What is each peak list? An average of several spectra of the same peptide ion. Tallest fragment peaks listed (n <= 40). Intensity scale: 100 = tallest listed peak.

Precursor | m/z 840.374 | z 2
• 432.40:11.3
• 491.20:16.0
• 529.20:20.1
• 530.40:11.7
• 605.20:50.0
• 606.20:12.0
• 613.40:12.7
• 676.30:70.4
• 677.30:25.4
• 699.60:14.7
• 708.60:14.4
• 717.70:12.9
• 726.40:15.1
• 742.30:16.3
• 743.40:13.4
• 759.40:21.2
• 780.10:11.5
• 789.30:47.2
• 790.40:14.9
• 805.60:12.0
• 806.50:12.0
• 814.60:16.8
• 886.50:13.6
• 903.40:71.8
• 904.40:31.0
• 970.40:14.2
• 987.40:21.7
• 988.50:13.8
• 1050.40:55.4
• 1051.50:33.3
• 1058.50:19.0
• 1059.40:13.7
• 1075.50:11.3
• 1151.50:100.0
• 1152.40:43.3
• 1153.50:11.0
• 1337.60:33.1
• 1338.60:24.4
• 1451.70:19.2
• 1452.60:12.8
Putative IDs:
- NNNWTFNLANDDNK 99%
Modifications: none
Formula: C71H102N22O26
Theoretical neutral mass: 1678.7336 Da
Cleavages seen: 9 of 13
Protein: AsmA family protein YhjG (yhjG, P37645)
Residues: 137-150
Order not fixed by the main ion series: D11-K14
Annotated peaks: y4 (491.20); b4 (529.20); y5 (605.20); y5 M+1 (606.20); y6 (676.30); y6 M+1 (677.30); y12++ (726.40); b6-H2O (759.40); y7 (789.30); y7 M+1 (790.40); y8 (903.40); y8 M+1 (904.40); b8-NH3 (987.40); b8-NH3 M+1 (988.50); y9 (1050.40); y9 M+1 (1051.50); b9-NH3 (1058.50); b9-NH3 M+1 (1059.40); b9 (1075.50); y10 (1151.50); y10 M+1 (1152.40); y11 (1337.60); y11 M+1 (1338.60); y12 (1451.70); y12 M+1 (1452.60)

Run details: Species of origin: Escherichia coli. For these spectra the fragmentation method was CID. MS2 resolution: low (0.5 m/z tolerance).